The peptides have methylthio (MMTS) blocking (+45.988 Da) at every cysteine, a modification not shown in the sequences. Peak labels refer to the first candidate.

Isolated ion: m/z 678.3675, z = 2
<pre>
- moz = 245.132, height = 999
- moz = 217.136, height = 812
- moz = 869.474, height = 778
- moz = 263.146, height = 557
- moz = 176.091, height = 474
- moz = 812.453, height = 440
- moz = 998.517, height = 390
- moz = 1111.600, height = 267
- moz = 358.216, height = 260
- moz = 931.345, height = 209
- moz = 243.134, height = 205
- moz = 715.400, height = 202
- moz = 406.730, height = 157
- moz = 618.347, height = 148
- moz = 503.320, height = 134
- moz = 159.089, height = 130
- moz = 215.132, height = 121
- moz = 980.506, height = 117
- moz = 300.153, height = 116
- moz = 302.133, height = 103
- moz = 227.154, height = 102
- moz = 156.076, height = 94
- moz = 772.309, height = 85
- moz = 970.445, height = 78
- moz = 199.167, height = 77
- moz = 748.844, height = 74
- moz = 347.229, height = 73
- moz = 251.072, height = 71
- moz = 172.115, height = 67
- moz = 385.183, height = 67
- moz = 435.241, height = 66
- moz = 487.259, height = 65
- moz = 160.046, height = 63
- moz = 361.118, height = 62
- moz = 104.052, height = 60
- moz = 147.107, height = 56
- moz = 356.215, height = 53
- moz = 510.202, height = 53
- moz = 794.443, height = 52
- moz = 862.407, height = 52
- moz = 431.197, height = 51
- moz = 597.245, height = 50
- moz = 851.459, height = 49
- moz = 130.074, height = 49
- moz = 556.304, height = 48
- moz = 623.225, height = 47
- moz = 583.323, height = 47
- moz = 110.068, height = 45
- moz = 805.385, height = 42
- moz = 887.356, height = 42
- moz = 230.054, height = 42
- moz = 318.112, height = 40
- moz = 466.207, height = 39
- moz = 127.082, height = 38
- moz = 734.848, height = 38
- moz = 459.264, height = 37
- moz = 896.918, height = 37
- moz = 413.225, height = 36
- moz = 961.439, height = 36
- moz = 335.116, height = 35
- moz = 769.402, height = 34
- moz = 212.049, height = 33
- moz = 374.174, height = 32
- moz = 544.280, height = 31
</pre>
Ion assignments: y3 +SLK = 347.229, y5 +GV = 503.320, y6 +N(+0.98) = 618.347, y7 +P = 715.400, y8 +P = 812.453, y8^2 = 406.730, y9 +G = 869.474, y9^2 = 435.241, y10 +E = 998.517, y11 +L = 1111.600, y11^2 = 556.304, b2 +ML = 245.132, b3 +L = 358.216, b4 +E = 487.259, b5 +G = 544.280, y8-H2O = 794.443, y9-H2O = 851.459, y10-H2O = 980.506, a2 = 217.136, a4 = 459.264, internal LE = 243.134, internal LEG = 300.153, immonium M = 104.052
Best hit: MLLEGPPN(+0.98)GVSLK
Confidence in the match: 99%
Formula: C60H102N14O19S | Theoretical neutral mass: 1354.7166 Da | Error: +2.8 ppm | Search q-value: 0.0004 | Protein's organism: Heligmosomoides polygyrus

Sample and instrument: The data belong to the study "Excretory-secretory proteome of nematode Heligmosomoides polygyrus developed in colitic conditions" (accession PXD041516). The sample was prepared from Heligmosomoides polygyrus bakeri. Protease: trypsin. Tandem mass spectra were obtained on LTQ Orbitrap Elite.